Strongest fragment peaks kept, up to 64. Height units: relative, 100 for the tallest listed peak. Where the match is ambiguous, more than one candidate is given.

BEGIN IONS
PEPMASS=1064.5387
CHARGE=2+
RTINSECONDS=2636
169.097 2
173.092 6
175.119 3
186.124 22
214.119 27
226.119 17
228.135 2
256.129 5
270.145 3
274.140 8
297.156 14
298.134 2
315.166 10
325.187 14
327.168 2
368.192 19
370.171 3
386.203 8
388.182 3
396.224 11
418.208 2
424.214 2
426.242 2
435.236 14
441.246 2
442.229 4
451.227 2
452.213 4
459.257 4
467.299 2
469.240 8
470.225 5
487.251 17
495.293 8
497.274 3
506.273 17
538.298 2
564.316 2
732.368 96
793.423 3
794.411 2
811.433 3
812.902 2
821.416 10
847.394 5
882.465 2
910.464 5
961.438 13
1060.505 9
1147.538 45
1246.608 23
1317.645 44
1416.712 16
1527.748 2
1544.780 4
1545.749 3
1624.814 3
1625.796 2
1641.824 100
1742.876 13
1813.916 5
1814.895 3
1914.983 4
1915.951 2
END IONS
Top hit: NVTATPQVAVSVNDPEAPYR
P(correct): 0.99
Modified residues: none; Calculated mass: 2127.0596 Da; Mass error: +1.5 ppm; Bond coverage: 16 of 19; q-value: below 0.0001; Observed mass: 2127.063 Da; Stretches of unproven order: N1-V2, P15-E16, P18-Y19
Marked peaks: y1 at 175.12, y3 at 435.24, y4 at 506.27, y6 at 732.37, y7 at 847.39, y8 at 961.44, y9 at 1060.51, y10 at 1147.54, y11 at 1246.61, y12 at 1317.65, y13 at 1416.71, y14 at 1544.78, y15 at 1641.82, y15^2+ at 821.42, y16 at 1742.88, y17 at 1813.92, b2 at 214.12, b3 at 315.17, b4 at 386.20, b5 at 487.25, b8 at 811.43, b9 at 882.47, y3-NH3 at 418.21, y14-NH3 at 1527.75, y15-NH3^2+ at 812.90, b3-H2O at 297.16, b4-H2O at 368.19, b5-H2O at 469.24, b5-NH3 at 470.23, b8-H2O at 793.42, b8-NH3 at 794.41, a2 at 186.12, a5 at 459.26, int. AP at 169.10, int. TA at 173.09, int. PQ at 226.12, int. QV at 228.14, int. TAT-H2O at 256.13, int. ATP at 270.15, int. TAT at 274.14, int. PQV at 325.19, int. TPQ at 327.17, int. PQVA at 396.22, int. PQVAV at 495.29

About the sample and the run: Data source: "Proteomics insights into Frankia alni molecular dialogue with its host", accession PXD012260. Sample origin: Frankia alni ACN14a. Experimental condition: strain: ACN14a. The digesting enzyme was trypsin. Spectra from Q Exactive.